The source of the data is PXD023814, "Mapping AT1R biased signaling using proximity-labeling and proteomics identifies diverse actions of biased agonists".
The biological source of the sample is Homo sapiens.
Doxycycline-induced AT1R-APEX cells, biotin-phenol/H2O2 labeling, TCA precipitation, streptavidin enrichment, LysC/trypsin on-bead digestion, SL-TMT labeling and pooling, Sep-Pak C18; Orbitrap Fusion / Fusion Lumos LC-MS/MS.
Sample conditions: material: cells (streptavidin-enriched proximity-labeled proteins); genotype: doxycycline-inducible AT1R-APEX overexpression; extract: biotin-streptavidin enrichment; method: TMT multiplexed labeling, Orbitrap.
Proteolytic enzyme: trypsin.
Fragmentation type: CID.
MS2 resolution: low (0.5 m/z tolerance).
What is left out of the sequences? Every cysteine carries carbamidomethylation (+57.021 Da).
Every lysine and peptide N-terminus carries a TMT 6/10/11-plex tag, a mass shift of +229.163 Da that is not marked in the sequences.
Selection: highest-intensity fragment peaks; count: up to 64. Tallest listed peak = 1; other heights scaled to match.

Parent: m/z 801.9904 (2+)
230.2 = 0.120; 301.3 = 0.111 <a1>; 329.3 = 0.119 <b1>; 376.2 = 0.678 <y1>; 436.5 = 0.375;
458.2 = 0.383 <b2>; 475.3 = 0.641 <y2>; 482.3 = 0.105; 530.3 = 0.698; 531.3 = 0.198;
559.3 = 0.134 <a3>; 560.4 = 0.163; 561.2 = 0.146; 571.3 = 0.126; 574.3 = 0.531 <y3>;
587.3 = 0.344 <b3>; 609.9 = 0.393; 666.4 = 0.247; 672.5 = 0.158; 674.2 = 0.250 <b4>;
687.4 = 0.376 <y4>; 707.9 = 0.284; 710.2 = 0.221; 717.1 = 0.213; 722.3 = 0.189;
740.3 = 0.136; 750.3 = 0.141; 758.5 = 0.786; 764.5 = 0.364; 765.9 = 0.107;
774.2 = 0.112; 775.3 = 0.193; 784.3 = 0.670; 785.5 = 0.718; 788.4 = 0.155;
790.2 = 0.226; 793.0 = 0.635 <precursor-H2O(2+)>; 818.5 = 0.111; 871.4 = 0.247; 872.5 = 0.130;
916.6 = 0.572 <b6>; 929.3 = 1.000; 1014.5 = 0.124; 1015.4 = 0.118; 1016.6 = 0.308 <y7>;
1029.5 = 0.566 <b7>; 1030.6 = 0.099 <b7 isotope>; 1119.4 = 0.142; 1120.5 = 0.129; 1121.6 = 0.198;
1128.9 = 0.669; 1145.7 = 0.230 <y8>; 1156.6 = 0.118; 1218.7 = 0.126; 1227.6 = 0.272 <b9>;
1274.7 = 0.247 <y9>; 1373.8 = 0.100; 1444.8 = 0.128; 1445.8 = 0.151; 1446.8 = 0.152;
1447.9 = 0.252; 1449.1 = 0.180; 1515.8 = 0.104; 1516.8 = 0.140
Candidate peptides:
1. VEESELLVVK, 99%
PTMs: only the fixed ones
Chemical formula: C67[13C]8H129N13[15N]2O22
Mass error: +1.0 ppm
Bond coverage: 8 of 9
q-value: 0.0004
Protein's organism: Homo sapiens
Observed mass: 1601.966 Da
Residues whose order the peaks leave open: E5-L6